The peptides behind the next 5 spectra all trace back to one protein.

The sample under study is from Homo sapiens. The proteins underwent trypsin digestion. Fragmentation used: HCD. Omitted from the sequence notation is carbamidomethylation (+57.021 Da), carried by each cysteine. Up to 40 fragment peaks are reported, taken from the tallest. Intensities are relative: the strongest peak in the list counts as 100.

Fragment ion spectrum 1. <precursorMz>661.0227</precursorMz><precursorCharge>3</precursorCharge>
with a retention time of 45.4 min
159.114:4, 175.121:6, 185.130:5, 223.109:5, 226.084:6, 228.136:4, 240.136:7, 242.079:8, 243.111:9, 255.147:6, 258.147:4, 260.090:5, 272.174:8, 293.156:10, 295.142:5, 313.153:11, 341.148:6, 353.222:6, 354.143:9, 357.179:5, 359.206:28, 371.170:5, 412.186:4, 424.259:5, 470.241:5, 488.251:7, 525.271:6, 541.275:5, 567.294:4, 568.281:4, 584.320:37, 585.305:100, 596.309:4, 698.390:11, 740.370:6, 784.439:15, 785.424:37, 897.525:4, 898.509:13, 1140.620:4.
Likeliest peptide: GDSVALAVQNQLSIPQ(deam)SPR
Match probability: 99%
Runners-up: none found
Assignments:
175.121  y1
185.130  internal AL
228.136  internal VQ
240.136  internal SVA-H2O
242.079  b3-H2O
243.111  internal QN
255.147  y2-NH3
258.147  internal SVA
260.090  b3
272.174  y2
293.156  y5++
341.148  b4-H2O
359.206  y3
371.170  internal QNQ
412.186  b5-H2O
470.241  y4-H2O
488.251  y4
525.271  b6-H2O
567.294  y5-H2O
568.281  y5-NH3
585.305  y5
596.309  b7-H2O
698.390  y6
785.424  y7
898.509  y8
1140.620  y10

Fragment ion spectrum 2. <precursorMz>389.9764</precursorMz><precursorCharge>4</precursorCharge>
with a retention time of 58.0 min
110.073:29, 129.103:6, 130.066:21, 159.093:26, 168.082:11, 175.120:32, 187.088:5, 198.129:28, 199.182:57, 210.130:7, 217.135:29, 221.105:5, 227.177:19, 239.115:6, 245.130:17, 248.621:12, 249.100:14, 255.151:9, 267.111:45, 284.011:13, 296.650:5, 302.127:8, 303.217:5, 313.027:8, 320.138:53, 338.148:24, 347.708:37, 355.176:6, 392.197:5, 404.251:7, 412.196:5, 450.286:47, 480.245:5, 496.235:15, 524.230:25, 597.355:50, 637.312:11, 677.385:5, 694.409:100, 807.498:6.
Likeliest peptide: HEAWLLLPFFKR
Match probability: 99%
Runners-up: none found
Assignments:
110.073  imm(H)
159.093  imm(W)
175.120  y1
199.182  internal LL-CO
217.135  y3-NH3++
227.177  internal LL
239.115  a2
245.130  internal PF
249.100  b2-H2O
267.111  b2
303.217  y2
320.138  b3-H2O
338.148  b3
347.708  y5++
392.197  internal PFF
404.251  y6++
450.286  y3
496.235  a4
524.230  b4
597.355  y4
637.312  b5
677.385  y5-NH3
694.409  y5
807.498  y6

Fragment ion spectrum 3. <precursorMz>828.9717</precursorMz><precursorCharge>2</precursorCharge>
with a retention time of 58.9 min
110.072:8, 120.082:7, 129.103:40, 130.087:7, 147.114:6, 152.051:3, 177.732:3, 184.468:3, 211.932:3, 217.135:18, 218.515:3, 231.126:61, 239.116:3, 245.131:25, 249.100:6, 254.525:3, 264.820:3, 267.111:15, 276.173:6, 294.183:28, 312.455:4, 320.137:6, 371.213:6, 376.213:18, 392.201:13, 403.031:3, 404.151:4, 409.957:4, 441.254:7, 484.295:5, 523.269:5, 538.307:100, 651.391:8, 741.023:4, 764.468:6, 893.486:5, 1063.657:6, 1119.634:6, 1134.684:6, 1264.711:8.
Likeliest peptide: GAKHEAWLLLPFFK
Match probability: 99%
Runners-up: none found
Assignments:
110.072  imm(H)
120.082  imm(F)
129.103  y1-H2O
130.087  y1-NH3
147.114  y1
217.135  internal PF-CO
239.116  internal HE-CO
245.131  internal PF
249.100  internal HE-H2O
267.111  internal HE
276.173  y2-H2O
294.183  y2
371.213  internal AWL
376.213  b4-H2O
392.201  internal PFF
441.254  y3
484.295  internal AWLL
523.269  b5
538.307  y4
651.391  y5
764.468  y6
1063.657  y8
1119.634  b10
1134.684  y9

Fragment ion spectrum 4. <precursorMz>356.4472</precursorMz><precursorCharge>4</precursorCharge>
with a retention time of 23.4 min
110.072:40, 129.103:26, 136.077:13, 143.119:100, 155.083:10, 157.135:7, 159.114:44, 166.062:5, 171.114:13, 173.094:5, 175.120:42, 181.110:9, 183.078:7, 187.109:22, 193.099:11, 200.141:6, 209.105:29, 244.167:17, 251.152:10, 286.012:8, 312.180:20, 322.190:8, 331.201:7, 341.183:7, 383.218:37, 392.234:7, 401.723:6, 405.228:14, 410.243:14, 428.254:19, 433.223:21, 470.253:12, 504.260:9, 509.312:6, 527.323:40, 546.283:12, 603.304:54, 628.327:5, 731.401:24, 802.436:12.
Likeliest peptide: GLEAIHAKGYAHR
Match probability: 99%
Runners-up: none found
Assignments:
110.072  imm(H)
136.077  imm(Y)
143.119  a2
171.114  b2
175.120  y1
181.110  internal HA-CO
200.141  internal AK
209.105  internal HA
251.152  internal IH
312.180  y2
322.190  internal AIH
383.218  y3
401.723  y7++
470.253  y8++
546.283  y4
603.304  y5
731.401  y6
802.436  y7

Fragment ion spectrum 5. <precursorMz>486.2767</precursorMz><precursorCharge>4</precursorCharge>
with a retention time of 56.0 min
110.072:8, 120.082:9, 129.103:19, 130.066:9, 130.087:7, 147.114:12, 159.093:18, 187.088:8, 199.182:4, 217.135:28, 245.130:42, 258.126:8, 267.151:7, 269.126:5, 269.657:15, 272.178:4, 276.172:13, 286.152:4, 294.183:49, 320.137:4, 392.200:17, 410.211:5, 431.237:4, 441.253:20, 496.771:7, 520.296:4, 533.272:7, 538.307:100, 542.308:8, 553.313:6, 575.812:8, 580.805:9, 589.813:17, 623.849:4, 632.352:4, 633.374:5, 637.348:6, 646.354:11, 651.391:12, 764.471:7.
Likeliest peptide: ERGAKHEAWLLLPFFK
Match probability: 99%
Runners-up: none found
Assignments:
110.072  imm(H)
120.082  imm(F)
129.103  y1-H2O
130.087  y1-NH3
147.114  y1
159.093  imm(W)
217.135  internal PF-CO
245.130  internal PF
258.126  internal AW
269.126  b2-NH3
269.657  y4++
276.172  y2-H2O
286.152  b2
294.183  y2
392.200  internal PFF
431.237  b11+++
441.253  y3
520.296  y4-H2O
533.272  b9++
538.307  y4
542.308  b5
580.805  b10-H2O++
589.813  b10++
623.849  y10-NH3++
637.348  b11-H2O++
646.354  b11++
651.391  y5
764.471  y6

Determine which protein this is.
Serine/threonine-protein kinase 16 (STK16, O75716).

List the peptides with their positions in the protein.
ERGAKHEAWLLLPFFK (87-102), GAKHEAWLLLPFFK (89-102), HEAWLLLPFFKR (92-103), GLEAIHAKGYAHR (135-147), GDSVALAVQNQLSIPQSPR (242-260).

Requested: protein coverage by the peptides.
That is 49 of 305 residues, so 16%.